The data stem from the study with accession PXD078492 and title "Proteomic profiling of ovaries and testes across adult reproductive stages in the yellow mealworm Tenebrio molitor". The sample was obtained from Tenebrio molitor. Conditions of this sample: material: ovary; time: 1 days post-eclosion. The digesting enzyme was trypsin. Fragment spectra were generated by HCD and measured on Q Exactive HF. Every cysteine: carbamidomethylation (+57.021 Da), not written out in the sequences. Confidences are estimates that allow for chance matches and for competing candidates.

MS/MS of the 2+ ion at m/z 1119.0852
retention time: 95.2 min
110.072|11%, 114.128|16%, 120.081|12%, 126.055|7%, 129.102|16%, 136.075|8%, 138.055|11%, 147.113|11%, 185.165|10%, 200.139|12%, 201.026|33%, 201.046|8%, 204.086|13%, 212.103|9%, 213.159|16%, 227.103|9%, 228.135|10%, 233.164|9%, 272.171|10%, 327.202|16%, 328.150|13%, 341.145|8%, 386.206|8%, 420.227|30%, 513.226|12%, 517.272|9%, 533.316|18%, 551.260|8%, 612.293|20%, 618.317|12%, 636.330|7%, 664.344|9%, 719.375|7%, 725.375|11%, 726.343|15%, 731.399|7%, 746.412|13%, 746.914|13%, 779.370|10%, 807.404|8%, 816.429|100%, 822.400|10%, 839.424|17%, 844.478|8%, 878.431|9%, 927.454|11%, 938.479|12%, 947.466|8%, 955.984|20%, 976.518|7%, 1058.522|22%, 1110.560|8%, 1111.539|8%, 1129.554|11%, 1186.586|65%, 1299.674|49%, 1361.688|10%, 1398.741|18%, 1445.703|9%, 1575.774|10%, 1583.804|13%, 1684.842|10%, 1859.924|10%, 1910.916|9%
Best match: IVNPETGQVLGANQPGEICLK - near certain, 99%
Mods: only the fixed ones
Molecular formula: C96H161N27O32S
Precursor mass error: +1.6 ppm
Bond coverage: 13 of 20
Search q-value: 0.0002
Protein's organism: Tenebrio molitor
Observed mass: 2236.156 Da
Residues whose order the peaks leave open: I1-V2, P4-T6, G7-Q8, N13-Q14, G16-E17, C19-L20
Peak assignments: {"129.102": "y1-H2O+", "147.113": "y1+", "185.165": "a2+", "200.139": "QV-CO internal", "212.103": "NP internal", "213.159": "b2+", "227.103": "PE internal", "228.135": "QV internal", "327.202": "b3+", "328.150": "PET internal", "341.145": "NPE internal", "386.206": "TGQV internal", "420.227": "y3+", "513.226": "PETGQ internal", "533.316": "y4+", "612.293": "PETGQV internal", "636.330": "b6-H2O+", "719.375": "y6+", "816.429": "y7+", "822.400": "b8-NH3+", "839.424": "b8+", "927.454": "y8-NH3+", "938.479": "b9+", "947.466": "y18-NH3++", "955.984": "y18++", "1058.522": "y9+", "1110.560": "prec-NH3++", "1111.539": "y10-H2O+", "1129.554": "y10+", "1186.586": "y11+", "1299.674": "y12+", "1398.741": "y13+", "1583.804": "y15+"}